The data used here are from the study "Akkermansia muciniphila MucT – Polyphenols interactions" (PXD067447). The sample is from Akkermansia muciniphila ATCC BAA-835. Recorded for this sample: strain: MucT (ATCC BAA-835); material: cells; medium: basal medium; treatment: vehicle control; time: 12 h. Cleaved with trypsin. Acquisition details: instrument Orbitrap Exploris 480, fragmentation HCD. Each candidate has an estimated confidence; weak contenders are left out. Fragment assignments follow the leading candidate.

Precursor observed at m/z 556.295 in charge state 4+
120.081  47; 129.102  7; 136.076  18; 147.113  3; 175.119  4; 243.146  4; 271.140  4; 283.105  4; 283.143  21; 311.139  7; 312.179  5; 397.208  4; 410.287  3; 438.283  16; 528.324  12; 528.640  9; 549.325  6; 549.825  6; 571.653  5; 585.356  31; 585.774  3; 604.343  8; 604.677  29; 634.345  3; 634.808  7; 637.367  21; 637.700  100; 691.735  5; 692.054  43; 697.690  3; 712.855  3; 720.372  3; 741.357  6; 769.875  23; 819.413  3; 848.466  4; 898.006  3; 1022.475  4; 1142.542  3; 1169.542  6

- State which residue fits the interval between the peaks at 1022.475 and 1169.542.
  Here the gap is 147.067, a match for phenylalanine (F) with its residue mass of 147.068.

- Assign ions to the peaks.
  147.11 y1+ +K
397.21 y3+ +YS
1022.48 y9+
1169.54 y10+ +F
634.81 y11++ +V
712.86 y13++ +GV
741.36 y14++ +G
769.88 y15++ +G
819.41 y16++ +V
438.28 b4+
585.36 b5+ +F
129.10 y1-H2O+
410.29 a4+
271.14 internal VGGG
120.08 immonium F
136.08 immonium Y

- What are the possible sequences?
  1) RAPIFVGGGVVFGPRPCDYSK - 0.99

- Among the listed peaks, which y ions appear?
  y1, y3, y9, y10, y11, y13, y14, y15 and y16.

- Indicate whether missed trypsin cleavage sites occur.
  missed=1; after R1.

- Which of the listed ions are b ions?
  b4 and b5.